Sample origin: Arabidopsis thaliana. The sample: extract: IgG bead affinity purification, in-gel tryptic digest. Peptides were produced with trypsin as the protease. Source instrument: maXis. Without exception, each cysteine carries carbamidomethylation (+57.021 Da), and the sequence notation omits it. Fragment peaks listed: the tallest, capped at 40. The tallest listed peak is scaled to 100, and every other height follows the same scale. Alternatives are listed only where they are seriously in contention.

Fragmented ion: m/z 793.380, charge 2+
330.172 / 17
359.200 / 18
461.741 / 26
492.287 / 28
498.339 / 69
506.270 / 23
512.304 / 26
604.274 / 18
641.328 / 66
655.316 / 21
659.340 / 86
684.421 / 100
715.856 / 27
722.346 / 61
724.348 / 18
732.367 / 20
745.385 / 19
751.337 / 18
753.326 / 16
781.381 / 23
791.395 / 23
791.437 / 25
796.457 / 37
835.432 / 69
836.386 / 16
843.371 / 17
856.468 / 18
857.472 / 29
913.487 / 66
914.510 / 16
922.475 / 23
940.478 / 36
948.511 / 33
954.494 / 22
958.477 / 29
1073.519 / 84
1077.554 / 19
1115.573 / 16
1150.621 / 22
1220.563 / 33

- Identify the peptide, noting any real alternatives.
  FTMEELISEFPSR 99%

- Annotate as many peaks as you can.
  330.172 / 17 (none)
359.200 / 18 (y3)
461.741 / 26 (none)
492.287 / 28 (none)
498.339 / 69 (none)
506.270 / 23 (y4)
512.304 / 26 (none)
604.274 / 18 (none)
641.328 / 66 (none)
655.316 / 21 (none)
659.340 / 86 (none)
684.421 / 100 (none)
715.856 / 27 (none)
722.346 / 61 (y6)
724.348 / 18 (none)
732.367 / 20 (none)
745.385 / 19 (none)
751.337 / 18 (b6)
753.326 / 16 (none)
781.381 / 23 (none)
791.395 / 23 (none)
791.437 / 25 (none)
796.457 / 37 (none)
835.432 / 69 (y7)
836.386 / 16 (none)
843.371 / 17 (none)
856.468 / 18 (none)
857.472 / 29 (none)
913.487 / 66 (none)
914.510 / 16 (none)
922.475 / 23 (none)
940.478 / 36 (none)
948.511 / 33 (y8)
954.494 / 22 (none)
958.477 / 29 (none)
1073.519 / 84 (none)
1077.554 / 19 (y9)
1115.573 / 16 (none)
1150.621 / 22 (none)
1220.563 / 33 (none)

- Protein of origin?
  Nitrate reductase [NADH] 1 (NIA1, P11832), residues 177 to 189; it is shared, with other genes numbering 1.

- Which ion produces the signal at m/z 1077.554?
  At m/z 1077.554: y9, corresponding to the last 9 residues (ELISEFPSR), charge 1+.